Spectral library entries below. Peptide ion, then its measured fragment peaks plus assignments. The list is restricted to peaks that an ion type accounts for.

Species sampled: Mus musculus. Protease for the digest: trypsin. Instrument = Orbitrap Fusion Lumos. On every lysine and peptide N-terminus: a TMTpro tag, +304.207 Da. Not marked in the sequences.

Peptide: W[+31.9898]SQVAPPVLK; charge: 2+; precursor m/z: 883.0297
(294.181 | 5) PPV internal;(305.214 | 12) intact tag;(407.265 | 7) PPVL internal;(451.320 | 31) y1;(523.283 | 12) b1;(564.404 | 18) y2
(610.314 | 11) b2;(663.476 | 7) y3;(710.379 | 10) a3;(738.374 | 45) b3;(760.525 | 15) y4;(809.447 | 14) a4
(837.442 | 44) b4;(857.577 | 100) y5;(880.481 | 5) a5;(908.480 | 61) b5;(928.615 | 16) y6;(1027.681 | 4) y7
(1201.653 | 5) b8
Estimated probability: 90%